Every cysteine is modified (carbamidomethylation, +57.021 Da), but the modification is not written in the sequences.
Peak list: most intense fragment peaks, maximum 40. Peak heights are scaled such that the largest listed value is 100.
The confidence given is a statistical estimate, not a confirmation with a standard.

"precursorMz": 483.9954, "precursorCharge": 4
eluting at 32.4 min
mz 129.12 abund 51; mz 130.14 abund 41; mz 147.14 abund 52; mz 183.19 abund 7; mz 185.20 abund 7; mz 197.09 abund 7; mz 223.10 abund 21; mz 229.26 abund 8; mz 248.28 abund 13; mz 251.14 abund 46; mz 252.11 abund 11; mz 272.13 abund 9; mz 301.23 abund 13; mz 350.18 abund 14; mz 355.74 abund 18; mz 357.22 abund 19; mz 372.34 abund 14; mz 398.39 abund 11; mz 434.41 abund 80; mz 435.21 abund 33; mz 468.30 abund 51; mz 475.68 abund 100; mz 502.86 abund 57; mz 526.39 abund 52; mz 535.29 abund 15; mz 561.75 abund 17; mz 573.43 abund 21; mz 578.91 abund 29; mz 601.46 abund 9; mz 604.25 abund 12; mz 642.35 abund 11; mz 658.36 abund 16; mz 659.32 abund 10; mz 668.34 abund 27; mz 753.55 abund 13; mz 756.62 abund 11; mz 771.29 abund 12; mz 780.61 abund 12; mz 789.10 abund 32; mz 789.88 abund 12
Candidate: HLVANNKDM(+15.99)VHDDAPLK [99%]
Mods: oxidation on M9 | Molecular formula: C82H133N25O27S | Monoisotopic mass: 1931.9523 Da | Mass error: +0.1 ppm | Intensity explained: 46% | Backbone bonds with an ion: 10 of 16
Fragment annotation: 129.12 y1-H2O+, 147.14 y1+, 223.10 a2+, 251.14 b2+, 272.13 y5++, 350.18 b3+, 357.22 y3+, 398.39 y7++, 502.86 b13+++, 526.39 b14+++, 535.29 b5+, 561.75 y15+++ or b10-NH3++, 578.91 y10++, 658.36 y6+, 753.55 b13++, 789.10 b14++

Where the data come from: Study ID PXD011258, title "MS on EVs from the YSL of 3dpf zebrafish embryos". The analysed material came from Danio rerio. Sample conditions: material: extracellular vesicles. Peptides were produced with trypsin as the protease. MS/MS on LTQ Orbitrap, fragmentation by HCD. Fragment tolerance: 0.5 m/z.